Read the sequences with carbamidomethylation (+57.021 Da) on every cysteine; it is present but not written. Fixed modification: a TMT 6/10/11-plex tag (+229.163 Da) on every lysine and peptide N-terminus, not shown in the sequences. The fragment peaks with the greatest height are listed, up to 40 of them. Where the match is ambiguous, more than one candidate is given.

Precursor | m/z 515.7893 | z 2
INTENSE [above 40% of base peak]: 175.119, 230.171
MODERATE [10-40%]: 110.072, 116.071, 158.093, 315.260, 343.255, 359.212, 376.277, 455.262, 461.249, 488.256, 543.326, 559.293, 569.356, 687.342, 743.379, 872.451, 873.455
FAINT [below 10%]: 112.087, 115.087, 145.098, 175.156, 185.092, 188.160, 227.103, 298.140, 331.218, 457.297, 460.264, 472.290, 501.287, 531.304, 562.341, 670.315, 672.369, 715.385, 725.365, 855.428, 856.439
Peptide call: EEAPSLR
Assignment confidence: 99%
Modifications: only the fixed ones
Elemental formula: C41[13C]4H76N11[15N]O15
Explained intensity: 58%
Cleavages seen: 5 of 6
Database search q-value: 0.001
Protein: Fibrinogen beta chain (FGB, P02675)
Residues: 54-60
Taxon: Homo sapiens
Neutral mass: 1029.564 Da
Peaks accounted for: y(1) at 175.119, y(4) at 472.290, y(5) at 543.326, y(6) at 672.369, b(1) at 359.212, b(2) at 488.256, b(3) at 559.293, b(5) at 743.379, y(1)-NH3 at 158.093, y(4)-NH3 at 455.262, b(5)-H2O at 725.365, a(1) at 331.218, a(2) at 460.264, a(3) at 531.304, a(5) at 715.385, internal EAP at 298.140, imm R-NH3 at 112.087, cleaved tag at 230.171

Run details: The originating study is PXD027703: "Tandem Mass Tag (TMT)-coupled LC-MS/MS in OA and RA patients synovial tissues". The sample analysed here came from Homo sapiens. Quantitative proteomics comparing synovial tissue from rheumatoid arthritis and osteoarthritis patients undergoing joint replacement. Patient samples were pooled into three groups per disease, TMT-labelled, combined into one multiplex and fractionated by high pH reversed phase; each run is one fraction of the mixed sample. Sample conditions: run type: fraction series; material: synovial tissue; mixed groups: rheumatoid arthritis pools and osteoarthritis pools; extract: high pH reversed-phase peptide fraction. The enzyme used for digestion was trypsin. Run on Q Exactive, fragmented with HCD.